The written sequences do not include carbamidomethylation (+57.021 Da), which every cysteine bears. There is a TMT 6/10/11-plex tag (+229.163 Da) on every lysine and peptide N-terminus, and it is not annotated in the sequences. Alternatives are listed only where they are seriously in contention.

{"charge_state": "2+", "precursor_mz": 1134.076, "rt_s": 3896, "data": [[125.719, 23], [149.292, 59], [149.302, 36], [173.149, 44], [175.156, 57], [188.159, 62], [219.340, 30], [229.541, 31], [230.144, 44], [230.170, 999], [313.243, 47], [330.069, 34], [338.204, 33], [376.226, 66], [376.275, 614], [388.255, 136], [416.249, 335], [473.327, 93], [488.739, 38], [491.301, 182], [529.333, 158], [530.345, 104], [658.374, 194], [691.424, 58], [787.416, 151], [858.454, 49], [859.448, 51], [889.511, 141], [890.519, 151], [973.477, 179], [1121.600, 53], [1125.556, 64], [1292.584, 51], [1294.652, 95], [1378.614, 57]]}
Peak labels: 376.275 = y(1); 491.301 = y(2); 691.424 = y(4); 889.511 = y(6); 1294.652 = y(11); 416.249 = b(1); 529.333 = b(2); 658.374 = b(3); 787.416 = b(4); 858.454 = b(5); 973.477 = b(6); 1378.614 = b(11); 388.255 = a(1); 1125.556 = parent-NH3 2+; 230.170 = whole tag; 890.519 = y(6) M+1
Proposed sequence: WLEEADSSSGSPTSIDK
Confidence: 99%
Could also be: none
Molecular formula: C92[13C]8H157N21[15N]2O36
Bond coverage: 10 of 16
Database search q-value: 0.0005

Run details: Organisms in this study: Homo sapiens and Mus musculus. The sample: method: TMT isobaric labelling, high pH reversed-phase fractionation, nanoLC-MS/MS DDA; fraction: fraction 10. The proteins underwent trypsin digestion. Frag. method: HCD.